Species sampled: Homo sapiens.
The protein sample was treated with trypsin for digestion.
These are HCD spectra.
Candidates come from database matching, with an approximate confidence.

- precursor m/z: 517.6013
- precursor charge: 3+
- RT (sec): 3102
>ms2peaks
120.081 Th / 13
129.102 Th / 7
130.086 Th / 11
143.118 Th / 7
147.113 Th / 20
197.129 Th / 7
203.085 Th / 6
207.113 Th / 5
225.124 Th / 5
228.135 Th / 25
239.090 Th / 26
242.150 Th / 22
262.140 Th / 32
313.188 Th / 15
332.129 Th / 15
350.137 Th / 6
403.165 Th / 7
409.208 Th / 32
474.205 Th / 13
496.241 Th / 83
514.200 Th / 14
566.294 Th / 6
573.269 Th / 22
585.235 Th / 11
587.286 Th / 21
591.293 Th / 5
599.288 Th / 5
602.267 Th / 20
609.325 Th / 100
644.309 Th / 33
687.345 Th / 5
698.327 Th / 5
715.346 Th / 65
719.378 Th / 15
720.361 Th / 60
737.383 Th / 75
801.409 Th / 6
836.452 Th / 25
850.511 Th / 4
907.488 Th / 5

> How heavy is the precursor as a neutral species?
Taking the proton mass 1.00728 off the m/z and then multiplying by 3 gives 1549.782 Da.

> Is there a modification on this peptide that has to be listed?
None.

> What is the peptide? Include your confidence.
IQAMEAAVQLSFDK (99%)

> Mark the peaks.
120.081,imm. F
129.102,y(1)-H2O
130.086,y(1)-NH3
147.113,y(1)
203.085,AM internal
225.124,b(2)-NH3
228.135,VQ internal
242.150,b(2)
262.140,y(2)
313.188,b(3)
332.129,AME internal
350.137,SFD internal
403.165,AMEA internal
409.208,y(3)
496.241,y(4)
573.269,b(5)
609.325,y(5)
644.309,b(6)
687.345,a(7)
715.346,b(7)
719.378,y(6)-H2O
720.361,y(6)-NH3
737.383,y(6)
836.452,y(7)
907.488,y(8)

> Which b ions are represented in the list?
b2, b3, b5, b6 and b7.